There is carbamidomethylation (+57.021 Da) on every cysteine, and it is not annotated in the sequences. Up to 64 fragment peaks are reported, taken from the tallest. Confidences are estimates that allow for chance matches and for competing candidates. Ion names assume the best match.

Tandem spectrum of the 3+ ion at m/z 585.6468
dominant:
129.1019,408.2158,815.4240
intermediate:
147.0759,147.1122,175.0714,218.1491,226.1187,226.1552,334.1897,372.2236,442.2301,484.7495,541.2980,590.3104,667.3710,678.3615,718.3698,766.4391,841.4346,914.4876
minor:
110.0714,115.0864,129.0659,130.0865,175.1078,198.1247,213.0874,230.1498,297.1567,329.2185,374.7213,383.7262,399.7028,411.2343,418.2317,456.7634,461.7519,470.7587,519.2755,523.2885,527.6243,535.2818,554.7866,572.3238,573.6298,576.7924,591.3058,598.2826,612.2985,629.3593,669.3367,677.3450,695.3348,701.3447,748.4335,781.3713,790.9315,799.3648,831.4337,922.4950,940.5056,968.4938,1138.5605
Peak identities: 147.1122 = y1; 218.1491 = y2; 418.2317 = y4; 519.2755 = y5; 590.3104 = y6; 718.3698 = y7; 815.4240 = y8; 408.2158 = y8++; 914.4876 = y9; 572.3238 = y11++; 678.3615 = y13++; 790.9315 = y15++; 527.6243 = y15+++; 175.0714 = b2; 612.2985 = b6; 841.4346 = b8; 940.5056 = b9; 470.7587 = b9++; 129.1019 = y1-H2O; 130.0865 = y1-NH3; 701.3447 = y7-NH3; 399.7028 = y8-NH3++; 695.3348 = b7-H2O; 922.4950 = b9-H2O; 461.7519 = b9-H2O++; 147.0759 = a2; 198.1247 = int. PQ-CO; 213.0874 = int. PD; 226.1187 = int. PQ; 226.1552 = int. PK; 230.1498 = int. TK; 297.1567 = int. PQA; 329.2185 = int. TKV; 442.2301 = int. KPDT; 541.2980 = int. PDTKV; 598.2826 = int. PQATAE; 667.3710 = int. PKPDTK
ID: SSPKPDTKVPQATAEAK (0.99)
PTMs: none
Elemental formula: C75H127N21O27
Monoisotopic mass: 1753.9210 Da
Share of listed intensity explained: 78%
Backbone bonds with an ion: 11 of 16
From protein: Cell cycle exit and neuronal differentiation protein 1 (Cend1, Q9JKC6)
Location: 9-25
Organism: Mus musculus
Cleavage: one end was not made by the enzyme

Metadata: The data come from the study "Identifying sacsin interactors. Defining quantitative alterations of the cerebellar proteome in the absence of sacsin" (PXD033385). The study's record names Homo sapiens and Mus musculus. Recorded for this sample: strain: C57BL/6; material: cerebellum; genotype: wild type; extract: whole tissue lysate (8 M urea); method: Orbitrap Exploris 480. The digest was prepared with trypsin. Note that fragmentation was by HCD.